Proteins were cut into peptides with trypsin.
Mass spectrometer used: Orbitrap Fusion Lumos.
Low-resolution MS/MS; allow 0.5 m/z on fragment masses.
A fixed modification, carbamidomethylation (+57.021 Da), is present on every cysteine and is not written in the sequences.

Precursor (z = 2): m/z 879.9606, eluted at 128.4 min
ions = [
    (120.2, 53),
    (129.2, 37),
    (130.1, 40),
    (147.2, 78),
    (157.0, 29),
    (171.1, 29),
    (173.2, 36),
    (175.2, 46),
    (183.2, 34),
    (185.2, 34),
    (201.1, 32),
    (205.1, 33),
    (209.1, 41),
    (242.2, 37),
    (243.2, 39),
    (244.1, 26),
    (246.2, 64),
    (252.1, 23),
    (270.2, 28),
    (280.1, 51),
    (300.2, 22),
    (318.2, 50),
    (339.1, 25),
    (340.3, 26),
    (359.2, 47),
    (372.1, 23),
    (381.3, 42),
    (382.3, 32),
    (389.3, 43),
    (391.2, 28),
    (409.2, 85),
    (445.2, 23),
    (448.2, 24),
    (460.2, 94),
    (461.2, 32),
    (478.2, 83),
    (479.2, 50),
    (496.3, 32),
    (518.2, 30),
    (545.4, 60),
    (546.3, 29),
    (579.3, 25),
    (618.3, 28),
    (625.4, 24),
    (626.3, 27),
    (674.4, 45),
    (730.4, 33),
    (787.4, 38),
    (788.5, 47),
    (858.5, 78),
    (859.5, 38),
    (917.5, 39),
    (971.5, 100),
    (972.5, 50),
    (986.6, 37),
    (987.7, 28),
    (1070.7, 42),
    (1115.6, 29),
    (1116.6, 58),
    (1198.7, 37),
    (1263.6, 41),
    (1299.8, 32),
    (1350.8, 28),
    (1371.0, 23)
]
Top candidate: VAFAASKAFAIADSM(+31.99)VK
Probability: 0.85
Chemical formula: C79H127N19O24S | Monoisotopic mass: 1757.9022 Da | Error: +2.5 ppm | Precursor neutral mass: 1757.907 Da | Order not fixed by the main ion series: V1-A2, S6-D13
What each peak is:
- 147.2: y1 +K
- 246.2: y2 +V
- 409.2: y3 +M(+31.99)
- 496.3: y4 +S
- 1299.8: y12
- 171.1: b2 +VA
- 318.2: b3 +F
- 389.3: b4 +A
- 460.2: b5 +A
- 1263.6: b13
- 1350.8: b14 +S
- 129.2: y1-H2O
- 391.2: y3-H2O
- 300.2: b3-H2O
- 120.2: immonium F
- 461.2: b5 iso1